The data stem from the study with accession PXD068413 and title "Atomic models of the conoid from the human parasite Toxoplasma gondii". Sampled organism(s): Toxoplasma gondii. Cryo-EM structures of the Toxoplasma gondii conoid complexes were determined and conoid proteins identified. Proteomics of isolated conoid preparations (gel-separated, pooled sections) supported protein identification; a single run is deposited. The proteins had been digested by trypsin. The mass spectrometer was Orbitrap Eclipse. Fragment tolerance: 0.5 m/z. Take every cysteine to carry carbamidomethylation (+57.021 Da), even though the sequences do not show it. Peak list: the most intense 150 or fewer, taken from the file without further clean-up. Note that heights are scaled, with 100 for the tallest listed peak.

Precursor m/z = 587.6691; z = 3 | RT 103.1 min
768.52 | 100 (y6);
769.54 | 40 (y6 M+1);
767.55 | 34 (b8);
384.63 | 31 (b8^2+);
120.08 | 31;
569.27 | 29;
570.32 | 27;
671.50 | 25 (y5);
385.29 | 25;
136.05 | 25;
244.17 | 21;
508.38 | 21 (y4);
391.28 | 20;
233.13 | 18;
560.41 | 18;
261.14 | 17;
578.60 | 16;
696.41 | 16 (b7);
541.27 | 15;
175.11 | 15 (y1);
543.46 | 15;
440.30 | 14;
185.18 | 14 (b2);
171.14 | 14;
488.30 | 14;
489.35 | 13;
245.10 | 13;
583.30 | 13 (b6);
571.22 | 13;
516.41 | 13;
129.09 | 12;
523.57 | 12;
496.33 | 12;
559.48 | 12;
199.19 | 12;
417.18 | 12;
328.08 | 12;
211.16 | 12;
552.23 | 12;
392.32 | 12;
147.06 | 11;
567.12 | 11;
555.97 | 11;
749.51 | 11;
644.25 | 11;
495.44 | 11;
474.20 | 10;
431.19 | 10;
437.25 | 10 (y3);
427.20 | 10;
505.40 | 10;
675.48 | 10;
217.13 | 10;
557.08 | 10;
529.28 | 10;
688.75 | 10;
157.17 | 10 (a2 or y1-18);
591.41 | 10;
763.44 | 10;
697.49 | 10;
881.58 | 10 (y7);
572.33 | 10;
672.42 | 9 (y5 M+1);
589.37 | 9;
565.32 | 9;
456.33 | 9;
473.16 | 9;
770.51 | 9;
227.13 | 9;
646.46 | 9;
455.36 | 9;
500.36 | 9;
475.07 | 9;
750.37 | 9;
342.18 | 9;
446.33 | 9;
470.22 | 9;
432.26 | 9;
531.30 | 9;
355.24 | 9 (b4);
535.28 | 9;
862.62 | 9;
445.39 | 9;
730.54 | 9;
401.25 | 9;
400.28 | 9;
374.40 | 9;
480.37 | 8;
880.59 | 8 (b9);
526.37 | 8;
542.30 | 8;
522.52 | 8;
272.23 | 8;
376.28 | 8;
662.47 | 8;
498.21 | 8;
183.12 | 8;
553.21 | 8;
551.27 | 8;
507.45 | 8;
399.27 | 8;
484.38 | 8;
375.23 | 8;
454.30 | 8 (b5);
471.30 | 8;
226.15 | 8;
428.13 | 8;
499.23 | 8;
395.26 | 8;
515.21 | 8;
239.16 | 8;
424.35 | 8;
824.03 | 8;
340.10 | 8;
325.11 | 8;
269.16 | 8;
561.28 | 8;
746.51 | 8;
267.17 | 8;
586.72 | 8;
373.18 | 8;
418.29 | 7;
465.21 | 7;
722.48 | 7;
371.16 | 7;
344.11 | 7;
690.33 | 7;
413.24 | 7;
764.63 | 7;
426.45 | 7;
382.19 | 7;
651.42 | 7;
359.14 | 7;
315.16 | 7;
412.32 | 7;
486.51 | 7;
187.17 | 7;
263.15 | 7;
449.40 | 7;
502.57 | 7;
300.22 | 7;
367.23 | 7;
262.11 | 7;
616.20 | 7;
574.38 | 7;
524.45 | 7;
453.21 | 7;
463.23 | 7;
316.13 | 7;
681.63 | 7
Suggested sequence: SPVAVELALLPYAYVR (99%)
Mods: none
Elemental formula: C84H133N19O22
Mass error: -1.0 ppm
Matched intensity: 22%
Bond coverage: 12 of 15
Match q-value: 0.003
Protein: Membrane protein, putative (TGME49_310000, A0A125YM56)
Residues: 169-184
Residues whose order the peaks leave open: S1-P2, V3-A4, Y14-V15